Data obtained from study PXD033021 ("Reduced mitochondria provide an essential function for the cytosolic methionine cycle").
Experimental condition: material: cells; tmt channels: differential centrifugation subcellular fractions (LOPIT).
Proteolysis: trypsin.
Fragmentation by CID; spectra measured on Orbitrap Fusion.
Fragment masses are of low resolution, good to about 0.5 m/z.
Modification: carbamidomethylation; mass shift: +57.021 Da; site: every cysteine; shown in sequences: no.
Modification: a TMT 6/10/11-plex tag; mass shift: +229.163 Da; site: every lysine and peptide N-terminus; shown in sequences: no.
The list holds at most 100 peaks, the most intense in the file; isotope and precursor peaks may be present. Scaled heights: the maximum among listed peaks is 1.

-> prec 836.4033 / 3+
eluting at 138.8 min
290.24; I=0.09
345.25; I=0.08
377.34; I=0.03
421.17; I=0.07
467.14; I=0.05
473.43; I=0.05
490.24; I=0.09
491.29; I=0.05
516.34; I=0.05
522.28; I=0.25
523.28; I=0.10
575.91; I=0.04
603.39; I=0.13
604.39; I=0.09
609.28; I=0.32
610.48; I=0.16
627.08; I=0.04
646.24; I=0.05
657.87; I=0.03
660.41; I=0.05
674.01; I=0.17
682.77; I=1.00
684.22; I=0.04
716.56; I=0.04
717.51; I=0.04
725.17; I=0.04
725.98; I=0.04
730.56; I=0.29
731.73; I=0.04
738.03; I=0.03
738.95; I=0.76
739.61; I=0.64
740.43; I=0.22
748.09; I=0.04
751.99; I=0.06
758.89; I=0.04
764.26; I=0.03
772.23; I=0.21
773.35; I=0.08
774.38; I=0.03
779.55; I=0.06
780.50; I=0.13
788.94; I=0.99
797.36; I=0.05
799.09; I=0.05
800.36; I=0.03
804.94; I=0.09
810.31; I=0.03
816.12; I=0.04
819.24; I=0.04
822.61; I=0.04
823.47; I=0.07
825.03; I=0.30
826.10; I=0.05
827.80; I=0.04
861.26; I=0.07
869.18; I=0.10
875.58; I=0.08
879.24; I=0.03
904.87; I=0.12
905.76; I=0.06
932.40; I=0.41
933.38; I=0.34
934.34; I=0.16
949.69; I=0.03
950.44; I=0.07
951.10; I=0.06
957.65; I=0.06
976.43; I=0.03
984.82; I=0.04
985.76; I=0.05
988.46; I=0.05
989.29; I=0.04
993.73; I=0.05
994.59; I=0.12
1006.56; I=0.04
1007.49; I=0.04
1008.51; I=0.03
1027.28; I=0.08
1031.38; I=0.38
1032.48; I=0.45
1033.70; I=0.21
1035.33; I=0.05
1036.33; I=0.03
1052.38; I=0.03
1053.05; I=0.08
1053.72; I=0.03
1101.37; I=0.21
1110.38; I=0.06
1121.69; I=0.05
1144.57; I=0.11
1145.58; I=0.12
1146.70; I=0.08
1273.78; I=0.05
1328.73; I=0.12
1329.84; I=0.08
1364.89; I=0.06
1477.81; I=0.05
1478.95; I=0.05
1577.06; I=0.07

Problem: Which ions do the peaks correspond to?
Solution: 682.77 = b10^2, 738.95 = b11^2, 932.40 = y7, 1031.38 = y8, 609.28 = y5, 522.28 = y4, 772.23 = y6, 603.39 = b3, 1144.57 = y9, 523.28 = y4 13C, 290.24 = y2, 490.24 = b2, 875.58 = b6, 773.35 = y6 13C, 421.17 = y3, 1121.69 = b8, 660.41 = b4, 1006.56 = b7, 377.34 = b1

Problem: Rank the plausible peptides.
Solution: FLLGQSMDNQIVCYSTMDR
Match probability: 0.99

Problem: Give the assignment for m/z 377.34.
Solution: At m/z 377.34: b1, corresponding to the first residue (F), charge 1+.

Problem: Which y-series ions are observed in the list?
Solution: y2, y3, y4, y5, y6, y7, y8 and y9.